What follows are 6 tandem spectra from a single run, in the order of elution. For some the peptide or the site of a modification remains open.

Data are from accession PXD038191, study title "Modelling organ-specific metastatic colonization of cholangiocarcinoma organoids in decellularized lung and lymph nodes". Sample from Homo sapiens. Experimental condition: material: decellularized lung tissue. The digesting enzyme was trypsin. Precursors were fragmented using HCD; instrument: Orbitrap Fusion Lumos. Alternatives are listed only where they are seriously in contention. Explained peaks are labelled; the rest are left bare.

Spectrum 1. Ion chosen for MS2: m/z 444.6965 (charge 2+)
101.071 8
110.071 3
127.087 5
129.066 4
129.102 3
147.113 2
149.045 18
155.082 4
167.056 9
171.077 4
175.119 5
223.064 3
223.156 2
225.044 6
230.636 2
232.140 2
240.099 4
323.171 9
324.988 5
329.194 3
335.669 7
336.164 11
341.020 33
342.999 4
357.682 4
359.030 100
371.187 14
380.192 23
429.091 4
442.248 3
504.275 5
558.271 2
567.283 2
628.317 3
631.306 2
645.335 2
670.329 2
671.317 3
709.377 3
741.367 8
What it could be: no peptide assigned
Precursor neutral mass: 887.378 Da

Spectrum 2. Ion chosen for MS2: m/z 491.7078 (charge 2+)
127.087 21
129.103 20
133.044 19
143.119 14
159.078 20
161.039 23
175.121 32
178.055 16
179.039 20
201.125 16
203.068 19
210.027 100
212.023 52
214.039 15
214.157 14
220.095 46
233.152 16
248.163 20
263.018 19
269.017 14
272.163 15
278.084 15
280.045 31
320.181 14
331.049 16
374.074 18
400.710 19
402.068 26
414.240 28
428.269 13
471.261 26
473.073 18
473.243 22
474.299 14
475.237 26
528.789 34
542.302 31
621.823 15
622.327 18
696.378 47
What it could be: no peptide assigned
Precursor neutral mass: 981.401 Da

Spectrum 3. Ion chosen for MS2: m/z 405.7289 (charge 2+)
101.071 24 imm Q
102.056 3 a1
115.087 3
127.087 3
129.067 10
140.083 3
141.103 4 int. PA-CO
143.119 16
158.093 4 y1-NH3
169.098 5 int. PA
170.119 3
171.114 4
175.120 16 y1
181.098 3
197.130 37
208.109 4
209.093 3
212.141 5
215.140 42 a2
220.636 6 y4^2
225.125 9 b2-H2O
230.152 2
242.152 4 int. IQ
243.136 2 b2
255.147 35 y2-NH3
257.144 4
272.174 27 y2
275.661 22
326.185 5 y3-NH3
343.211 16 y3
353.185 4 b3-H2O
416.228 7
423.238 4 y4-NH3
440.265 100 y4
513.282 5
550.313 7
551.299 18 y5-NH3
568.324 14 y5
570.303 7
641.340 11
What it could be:
* EIQPAPR [high]
Calculated mass: 809.4396 Da | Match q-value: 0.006 | Precursor neutral mass: 809.443 Da

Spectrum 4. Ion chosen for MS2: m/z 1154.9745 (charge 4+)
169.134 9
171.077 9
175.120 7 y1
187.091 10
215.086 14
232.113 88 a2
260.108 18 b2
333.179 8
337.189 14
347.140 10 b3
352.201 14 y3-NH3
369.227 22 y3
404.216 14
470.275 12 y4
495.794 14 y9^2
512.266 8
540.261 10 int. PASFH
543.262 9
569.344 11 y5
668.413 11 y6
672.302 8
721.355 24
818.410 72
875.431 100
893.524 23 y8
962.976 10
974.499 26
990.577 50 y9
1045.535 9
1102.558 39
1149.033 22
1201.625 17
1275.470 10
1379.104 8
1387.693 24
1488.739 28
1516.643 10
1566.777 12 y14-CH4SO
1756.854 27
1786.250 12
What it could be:
* C[+57.0215]VSTNM[+15.9949]C[+57.0215]IPASFHC[+57.0215]DEESDC[+57.0215]PDRSDEFGC[+57.0215]M[+15.9949]PPQVVTPPR [low]
Precursor neutral mass: 4615.869 Da

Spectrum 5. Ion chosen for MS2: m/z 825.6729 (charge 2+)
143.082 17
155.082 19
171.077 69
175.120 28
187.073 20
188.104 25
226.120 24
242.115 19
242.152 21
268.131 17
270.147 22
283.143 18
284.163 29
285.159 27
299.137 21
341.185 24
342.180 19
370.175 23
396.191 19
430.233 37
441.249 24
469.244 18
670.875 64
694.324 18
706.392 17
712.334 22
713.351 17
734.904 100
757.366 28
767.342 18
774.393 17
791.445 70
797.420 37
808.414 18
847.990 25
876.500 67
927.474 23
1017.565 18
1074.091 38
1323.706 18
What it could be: unassigned
Precursor neutral mass: 1649.331 Da

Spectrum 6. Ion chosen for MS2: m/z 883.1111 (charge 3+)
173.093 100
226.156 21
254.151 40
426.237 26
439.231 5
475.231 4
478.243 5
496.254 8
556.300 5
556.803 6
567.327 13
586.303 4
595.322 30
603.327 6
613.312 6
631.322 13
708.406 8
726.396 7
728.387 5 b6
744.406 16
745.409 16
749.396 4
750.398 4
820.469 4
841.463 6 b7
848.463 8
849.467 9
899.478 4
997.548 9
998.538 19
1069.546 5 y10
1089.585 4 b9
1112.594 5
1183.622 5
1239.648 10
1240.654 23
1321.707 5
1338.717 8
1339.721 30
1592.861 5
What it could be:
* KIEDELITFVC[+57.0215]ETASATC[+57.0215]PVVHK [low]
Precursor neutral mass: 2646.311 Da